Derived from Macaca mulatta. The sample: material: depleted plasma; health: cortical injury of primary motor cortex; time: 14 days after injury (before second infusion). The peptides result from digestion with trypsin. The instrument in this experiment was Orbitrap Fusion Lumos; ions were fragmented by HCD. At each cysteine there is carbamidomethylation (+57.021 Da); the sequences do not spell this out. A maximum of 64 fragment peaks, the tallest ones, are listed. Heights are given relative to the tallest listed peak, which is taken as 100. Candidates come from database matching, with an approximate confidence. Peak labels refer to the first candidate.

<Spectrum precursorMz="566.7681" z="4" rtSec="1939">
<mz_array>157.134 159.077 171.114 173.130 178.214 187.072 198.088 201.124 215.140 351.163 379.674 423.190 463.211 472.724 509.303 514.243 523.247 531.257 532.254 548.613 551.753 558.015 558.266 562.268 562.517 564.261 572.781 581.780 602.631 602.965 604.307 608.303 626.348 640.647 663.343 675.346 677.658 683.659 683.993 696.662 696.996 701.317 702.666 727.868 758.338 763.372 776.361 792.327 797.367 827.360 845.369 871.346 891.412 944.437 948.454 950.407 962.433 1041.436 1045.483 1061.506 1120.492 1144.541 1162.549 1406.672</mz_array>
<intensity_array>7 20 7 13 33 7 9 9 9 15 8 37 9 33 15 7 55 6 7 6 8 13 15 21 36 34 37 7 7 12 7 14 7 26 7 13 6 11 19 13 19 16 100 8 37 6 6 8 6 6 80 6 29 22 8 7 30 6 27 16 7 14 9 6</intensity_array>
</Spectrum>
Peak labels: y3 +CQR (463.211), y4 +T (564.261), y5 +H (701.317), y5++ (351.163), y6 +G (758.338), y6++ (379.674), y7 +S (845.369), y7++ (423.190), y8 +V (944.437), y8++ (472.724), y9 +T (1045.483), y9++ (523.247), y10 +V (1144.541), y10++ (572.781), y11++ +A (608.303), y16+++ (602.631), y17+++ +N (640.647), y18+++ +E (683.659), y19+++ +G (702.666), b2 +GT (159.077), b9 (950.407), b11 +VA (1120.492), y7-H2O (827.360), y9-H2O++ (514.243), b3-H2O (198.088), b11-H2O++ (551.753), precursor-H2O++++ (562.268), precursor-NH3++++ (562.517), int VA (171.114), int VT-CO (173.130), int GE (187.072), int VT (201.124), y16+++ isotope (602.965), y18+++ isotope (683.993)
Shortlist:
1) GTGENYRGDVAVTVSGHTCQR [firm, 99%]
Chemical formula: C91H146N32O34S
Calculated mass: 2263.0400 Da
Precursor mass error: +1.5 ppm
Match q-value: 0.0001
Source protein: Plasminogen (PLG, A0A5F7ZJ53)
Location: 278-298
Taxon: Macaca mulatta
Residues the ladder does not order: G1-T2, Y6-D9, C19-R21